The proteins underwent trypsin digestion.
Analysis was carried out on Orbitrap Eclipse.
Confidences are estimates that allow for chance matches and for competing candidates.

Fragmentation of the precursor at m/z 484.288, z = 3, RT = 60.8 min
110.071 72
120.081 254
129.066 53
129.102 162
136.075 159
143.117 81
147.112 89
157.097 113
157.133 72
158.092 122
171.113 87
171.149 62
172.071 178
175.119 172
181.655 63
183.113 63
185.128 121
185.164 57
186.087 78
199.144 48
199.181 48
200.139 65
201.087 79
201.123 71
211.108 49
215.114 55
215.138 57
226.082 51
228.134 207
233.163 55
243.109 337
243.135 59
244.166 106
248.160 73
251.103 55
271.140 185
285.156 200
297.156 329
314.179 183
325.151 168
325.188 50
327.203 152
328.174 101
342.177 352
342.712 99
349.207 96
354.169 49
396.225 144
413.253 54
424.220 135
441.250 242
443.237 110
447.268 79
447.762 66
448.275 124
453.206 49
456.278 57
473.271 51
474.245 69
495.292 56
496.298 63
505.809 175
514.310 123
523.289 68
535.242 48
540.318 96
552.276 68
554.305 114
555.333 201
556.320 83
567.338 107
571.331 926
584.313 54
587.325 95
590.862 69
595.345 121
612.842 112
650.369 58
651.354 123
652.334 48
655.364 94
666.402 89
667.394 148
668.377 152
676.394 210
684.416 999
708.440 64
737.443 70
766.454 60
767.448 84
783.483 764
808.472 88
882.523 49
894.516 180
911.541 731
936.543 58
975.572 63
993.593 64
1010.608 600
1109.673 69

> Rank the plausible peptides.
1. VGNAVVQVIGNRPK | 99%

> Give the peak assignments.
147.112 (y1 +K), 244.166 (y2 +P), 514.310 (y4 +NR), 571.331 (y5 +G), 684.416 (y6 +I), 342.712 (y6++), 783.483 (y7 +V), 911.541 (y8 +Q), 456.278 (y8++), 1010.608 (y9 +V), 505.809 (y9++), 1109.673 (y10 +V), 590.862 (y11++ +A), 676.394 (y13++ +GN), 157.097 (b2 +VG), 271.140 (b3 +N), 342.177 (b4 +A), 441.250 (b5 +V), 540.318 (b6 +V), 668.377 (b7 +Q), 767.448 (b8 +V), 554.305 (y5-NH3), 667.394 (y6-NH3), 766.454 (y7-NH3), 894.516 (y8-NH3), 447.762 (y8-NH3++), 993.593 (y9-NH3), 325.151 (b4-NH3), 424.220 (b5-NH3), 523.289 (b6-NH3), 650.369 (b7-H2O), 651.354 (b7-NH3), 595.345 (b12-H2O++), 129.102 (a2), 413.253 (a5), 143.117 (AV-CO internal), 158.092 (NA-CO internal), 171.113 (AV internal), 171.149 (VV-CO internal), 172.071 (GN internal), 186.087 (NA internal), 199.144 (VV internal), 200.139 (VQ-CO internal), 228.134 (VQ internal), 243.109 (GNA internal), 285.156 (NAV internal), 327.203 (VVQ internal), 328.174 (GNR internal)
Probably co-isolated: IAEAEGAAAVALHAR [z=3] - 175.119 (y1), 185.128 (b2), 496.298 (y4), 567.338 (y5), 666.402 (y6), 737.443 (y7), 936.543 (y10)